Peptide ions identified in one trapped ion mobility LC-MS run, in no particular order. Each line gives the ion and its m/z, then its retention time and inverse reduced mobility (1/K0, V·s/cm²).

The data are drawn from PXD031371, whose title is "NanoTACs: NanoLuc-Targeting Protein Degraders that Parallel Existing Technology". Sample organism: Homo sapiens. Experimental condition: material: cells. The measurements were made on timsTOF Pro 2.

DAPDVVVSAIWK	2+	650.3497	94.5	0.919
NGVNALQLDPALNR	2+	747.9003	79.5	0.976
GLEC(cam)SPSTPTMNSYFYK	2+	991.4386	80.5	1.099
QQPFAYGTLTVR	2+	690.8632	74.2	0.955
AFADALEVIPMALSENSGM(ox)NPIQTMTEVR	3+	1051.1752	114.1	1.060
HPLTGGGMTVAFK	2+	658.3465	56.4	0.927
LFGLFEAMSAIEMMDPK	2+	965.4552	118.2	1.139
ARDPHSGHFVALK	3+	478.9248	33.6	0.775
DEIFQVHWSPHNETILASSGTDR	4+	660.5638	88.0	0.918
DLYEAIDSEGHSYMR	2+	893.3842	80.4	1.097
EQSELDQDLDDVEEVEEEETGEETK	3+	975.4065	99.6	1.075
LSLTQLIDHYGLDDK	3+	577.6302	98.6	0.829
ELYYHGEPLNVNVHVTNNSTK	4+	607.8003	66.7	0.899
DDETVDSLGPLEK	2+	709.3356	70.6	0.957
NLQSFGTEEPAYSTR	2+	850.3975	63.6	1.017
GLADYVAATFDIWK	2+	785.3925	113.9	1.011
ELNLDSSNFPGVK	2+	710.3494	78.6	0.963
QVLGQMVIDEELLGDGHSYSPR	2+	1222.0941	95.1	1.337
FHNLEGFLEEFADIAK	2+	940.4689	110.3	1.103
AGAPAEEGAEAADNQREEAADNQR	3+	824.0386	41.3	0.909
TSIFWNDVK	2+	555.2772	73.7	0.847
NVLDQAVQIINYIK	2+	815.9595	111.9	1.042
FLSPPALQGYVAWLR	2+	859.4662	108.7	1.074
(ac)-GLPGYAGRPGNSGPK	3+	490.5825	41.6	0.789
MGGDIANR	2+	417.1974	14.9	0.739